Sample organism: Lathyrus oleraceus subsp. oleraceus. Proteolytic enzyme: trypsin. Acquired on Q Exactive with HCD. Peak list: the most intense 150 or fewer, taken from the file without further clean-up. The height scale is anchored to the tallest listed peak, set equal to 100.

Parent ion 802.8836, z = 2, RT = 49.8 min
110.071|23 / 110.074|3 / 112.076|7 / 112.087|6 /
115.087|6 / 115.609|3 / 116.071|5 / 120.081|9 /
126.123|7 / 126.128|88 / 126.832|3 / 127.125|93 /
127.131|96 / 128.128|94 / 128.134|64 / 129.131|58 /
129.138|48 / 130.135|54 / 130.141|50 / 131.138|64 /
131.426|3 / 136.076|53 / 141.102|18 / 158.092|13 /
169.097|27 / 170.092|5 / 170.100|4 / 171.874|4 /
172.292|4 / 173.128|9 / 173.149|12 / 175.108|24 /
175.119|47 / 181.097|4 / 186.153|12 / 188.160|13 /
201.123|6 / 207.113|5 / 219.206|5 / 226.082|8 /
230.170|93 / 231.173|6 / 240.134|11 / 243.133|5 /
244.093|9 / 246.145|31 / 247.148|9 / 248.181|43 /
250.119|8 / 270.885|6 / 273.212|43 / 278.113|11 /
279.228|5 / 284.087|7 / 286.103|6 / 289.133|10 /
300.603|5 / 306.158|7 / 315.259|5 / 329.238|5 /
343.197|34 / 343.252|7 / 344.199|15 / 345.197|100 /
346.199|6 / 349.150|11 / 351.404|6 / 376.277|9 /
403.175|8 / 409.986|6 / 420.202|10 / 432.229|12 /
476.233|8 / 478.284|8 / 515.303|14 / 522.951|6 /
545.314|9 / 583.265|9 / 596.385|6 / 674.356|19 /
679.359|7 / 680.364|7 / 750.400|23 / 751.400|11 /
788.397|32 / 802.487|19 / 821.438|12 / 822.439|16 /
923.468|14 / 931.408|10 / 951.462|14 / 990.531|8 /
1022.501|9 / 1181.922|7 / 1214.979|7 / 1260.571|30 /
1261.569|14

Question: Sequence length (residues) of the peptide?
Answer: Length: 11 residues.

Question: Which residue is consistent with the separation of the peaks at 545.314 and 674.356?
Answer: The peaks are 129.042 apart, matching glutamate (E) with residue mass 129.043.

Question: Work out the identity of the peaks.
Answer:
175.119	y_1 +R
306.158	y_2 +M
420.202	y_3 +N
583.265	y_4 +Y
931.408	y_7 +NYA
1260.571	y_10 +SLE
345.197	b_1 +[+229.1629]-N[+0.9840]
432.229	b_2 +S
545.314	b_3 +L
674.356	b_4 +E
788.397	b_5 +N
951.462	b_6 +Y
1022.501	b_7 +A
158.092	y_1-NH3
289.133	y_2-NH3
403.175	y_3-NH3
923.468	a_6
349.150	internal NYA
112.087	immonium R-NH3
136.076	immonium Y
230.170	whole tag
126.123	tag reporter
126.128	tag reporter
127.125	tag reporter
127.131	tag reporter
128.128	tag reporter
128.134	tag reporter
129.131	tag reporter
129.138	tag reporter
130.135	tag reporter
130.141	tag reporter
131.138	tag reporter
231.173	whole tag 13C
346.199	b_1 13C
1261.569	y_10 13C

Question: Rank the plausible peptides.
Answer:
1. [+229.1629]-N[+0.9840]SLENYAYNMR | firm

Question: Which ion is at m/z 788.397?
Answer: Assignment for m/z 788.397: b_5, i.e. the first 5 residues (NSLEN), charge 1+.

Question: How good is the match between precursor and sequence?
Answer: Theoretical m/z 802.8825; mass error +1.4 ppm.

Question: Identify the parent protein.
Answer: 70-kilodalton heat shock protein (KIW84_035566, A0A9D5B0W0, Pisum sativum), residues 546 to 556 (shared; other genes: 1).

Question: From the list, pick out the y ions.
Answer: y1, y2, y3, y4, y7 and y10.